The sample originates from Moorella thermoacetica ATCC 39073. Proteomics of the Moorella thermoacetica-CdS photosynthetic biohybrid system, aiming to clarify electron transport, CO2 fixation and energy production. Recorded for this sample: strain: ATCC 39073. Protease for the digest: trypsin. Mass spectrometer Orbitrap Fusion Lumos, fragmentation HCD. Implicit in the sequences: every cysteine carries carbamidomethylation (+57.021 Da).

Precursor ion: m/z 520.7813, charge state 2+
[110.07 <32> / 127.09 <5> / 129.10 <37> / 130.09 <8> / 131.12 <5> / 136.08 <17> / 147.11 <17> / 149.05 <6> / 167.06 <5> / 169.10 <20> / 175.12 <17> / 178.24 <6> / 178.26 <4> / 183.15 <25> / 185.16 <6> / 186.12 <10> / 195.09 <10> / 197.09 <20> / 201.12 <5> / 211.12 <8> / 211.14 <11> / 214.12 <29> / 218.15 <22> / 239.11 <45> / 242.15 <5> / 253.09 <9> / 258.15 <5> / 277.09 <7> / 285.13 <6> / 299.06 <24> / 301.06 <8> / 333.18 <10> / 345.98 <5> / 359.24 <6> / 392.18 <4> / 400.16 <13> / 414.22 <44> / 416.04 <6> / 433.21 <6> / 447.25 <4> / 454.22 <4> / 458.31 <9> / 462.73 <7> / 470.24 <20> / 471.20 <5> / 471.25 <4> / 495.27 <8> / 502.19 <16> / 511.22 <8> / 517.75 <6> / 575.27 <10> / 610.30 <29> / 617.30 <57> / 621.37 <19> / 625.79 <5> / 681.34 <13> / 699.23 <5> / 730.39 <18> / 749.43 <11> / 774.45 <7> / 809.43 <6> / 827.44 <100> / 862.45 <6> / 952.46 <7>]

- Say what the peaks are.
  147.11 y1, 218.15 y2, 333.18 y3, 470.24 y4, 617.30 y5, 730.39 y6, 827.44 y7, 414.22 y7^2+, 214.12 b2, 129.10 y1-H2O, 130.09 y1-NH3, 201.12 y2-NH3, 809.43 y7-H2O, 462.73 y8-NH3^2+, 197.09 b2-NH3, 186.12 a2, 183.15 int PI-CO, 211.14 int PI, 253.09 int HD, 285.13 int FH, 400.16 int FHD, 471.20 int FHDA, 495.27 int PIFH, 610.30 int PIFHD, 681.34 int PIFHDA, 110.07 immonium H

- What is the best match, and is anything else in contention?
  VNPIFHDAK
Estimated confidence: very high
Apparently also in the isolation window: YGAHGTSHQYVALR, 3+, precursor 520.59. Ions: 175.12 y1, 359.24 y3, 458.31 y4, 621.37 y5, 749.43 y6